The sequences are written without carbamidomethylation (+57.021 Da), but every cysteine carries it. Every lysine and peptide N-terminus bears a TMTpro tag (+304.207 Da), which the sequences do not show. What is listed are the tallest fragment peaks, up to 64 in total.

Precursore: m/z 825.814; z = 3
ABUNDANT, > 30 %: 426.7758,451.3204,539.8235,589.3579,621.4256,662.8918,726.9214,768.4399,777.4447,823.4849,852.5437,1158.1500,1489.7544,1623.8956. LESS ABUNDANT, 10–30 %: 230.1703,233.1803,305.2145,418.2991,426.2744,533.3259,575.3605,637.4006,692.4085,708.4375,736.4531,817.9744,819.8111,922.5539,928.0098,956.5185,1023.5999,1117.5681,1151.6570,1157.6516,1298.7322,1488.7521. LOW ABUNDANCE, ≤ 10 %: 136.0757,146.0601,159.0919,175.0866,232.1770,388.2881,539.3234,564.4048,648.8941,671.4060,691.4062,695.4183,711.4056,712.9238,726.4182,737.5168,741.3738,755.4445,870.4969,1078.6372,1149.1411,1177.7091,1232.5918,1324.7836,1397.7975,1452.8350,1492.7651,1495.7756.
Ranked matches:
#1 KDPEVFQTVSDGLK [99%]
Elemental formula: C93[13C]21H186N20[15N]6O33 | Calculated mass: 2474.4202 Da | Cleavages seen: 12 of 13 | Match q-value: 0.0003 | Precursor neutral mass: 2474.420 Da
Assigned peaks: y1 (451.3204) | y2 (564.4048) | y3 (621.4256) | y4 (736.4531) | y5 (823.4849) | y6 (922.5539) | y7 (1023.5999) | y8 (1151.6570) | y9 (1298.7322) | y10 (1397.7975) | y12 (1623.8956) | b1 (737.5168) | b2 (852.5437) | b2^2 (426.7758) | b4 (1078.6372) | b4^2 (539.8235) | b5 (1177.7091) | b5^2 (589.3579) | b6 (1324.7836) | b6^2 (662.8918) | b7 (1452.8350) | b7^2 (726.9214) | b8^2 (777.4447) | b10^2 (870.4969) | b11^2 (928.0098) | b12^2 (956.5185) | b8-18^2 (768.4399) | b9-18^2 (817.9744) | parent-18^3 (819.8111) | tag ion (305.2145)

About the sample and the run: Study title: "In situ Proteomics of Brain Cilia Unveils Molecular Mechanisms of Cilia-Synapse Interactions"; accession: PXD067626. This sample is of Mus musculus origin. Experimental condition: extract: streptavidin-enriched biotinylated proteins; fraction: fraction 7. The proteins underwent trypsin digestion. Fragmentation was done with HCD.